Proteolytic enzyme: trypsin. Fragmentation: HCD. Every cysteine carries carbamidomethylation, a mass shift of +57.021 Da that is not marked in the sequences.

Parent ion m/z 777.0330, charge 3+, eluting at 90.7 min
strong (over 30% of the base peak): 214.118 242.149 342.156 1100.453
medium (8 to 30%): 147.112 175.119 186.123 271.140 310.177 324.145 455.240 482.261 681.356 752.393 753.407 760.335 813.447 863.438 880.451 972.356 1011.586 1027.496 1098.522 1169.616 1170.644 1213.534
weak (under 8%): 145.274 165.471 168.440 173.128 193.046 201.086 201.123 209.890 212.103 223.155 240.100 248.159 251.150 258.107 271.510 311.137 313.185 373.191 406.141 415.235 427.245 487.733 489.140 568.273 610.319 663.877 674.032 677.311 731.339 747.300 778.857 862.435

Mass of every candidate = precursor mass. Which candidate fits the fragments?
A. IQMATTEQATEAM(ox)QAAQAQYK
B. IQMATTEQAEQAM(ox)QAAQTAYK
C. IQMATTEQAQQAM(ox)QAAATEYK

It is B, IQMATTEQAEQAM(ox)QAAQTAYK. Matched b and y ions stand at 4 for A, 11 for B and 4 for C.

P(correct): 0.99
Identified fragments:
147.112 → y1
242.149 → b2
271.140 → int(QAA)
310.177 → y2
373.191 → b3
482.261 → y4
610.319 → y5
681.356 → y6
752.393 → y7
862.435 → y8-H2O
880.451 → y8
1027.496 → y9
1098.522 → y10